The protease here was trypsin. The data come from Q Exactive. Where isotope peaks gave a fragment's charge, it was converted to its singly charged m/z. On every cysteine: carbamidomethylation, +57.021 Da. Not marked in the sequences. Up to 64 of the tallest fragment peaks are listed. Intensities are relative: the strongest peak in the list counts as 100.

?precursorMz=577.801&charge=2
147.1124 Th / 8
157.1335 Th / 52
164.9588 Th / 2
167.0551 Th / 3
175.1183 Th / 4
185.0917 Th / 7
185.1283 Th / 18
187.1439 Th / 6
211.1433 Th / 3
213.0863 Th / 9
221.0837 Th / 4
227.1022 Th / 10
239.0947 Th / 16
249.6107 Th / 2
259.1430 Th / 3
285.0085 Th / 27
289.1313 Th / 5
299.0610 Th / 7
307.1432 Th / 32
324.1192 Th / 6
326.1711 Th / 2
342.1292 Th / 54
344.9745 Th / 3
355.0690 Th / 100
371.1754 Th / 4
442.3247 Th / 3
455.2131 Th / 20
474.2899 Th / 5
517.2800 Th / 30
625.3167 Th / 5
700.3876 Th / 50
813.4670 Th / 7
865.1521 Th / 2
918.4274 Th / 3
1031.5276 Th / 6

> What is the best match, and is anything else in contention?
DPEIPEVEVK
ID confidence: very strong, 99%

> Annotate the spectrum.
y1 at 147.1124 | y4 at 474.2899 | y6 at 700.3876 | y7 at 813.4670 | b2 at 213.0863 | b3 at 342.1292 | b4 at 455.2131 | b3-H2O at 324.1192 | a2 at 185.0917 | int. PEV at 326.1711

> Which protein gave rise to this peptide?
A-to-I RNA editing regulator adr-1 (adr-1, Q9U3D6), residues 338 to 347.

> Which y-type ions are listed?
y1, y4, y6 and y7.

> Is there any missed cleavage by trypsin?
Missed cleavages: none.

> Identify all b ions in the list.
b2, b3 and b4.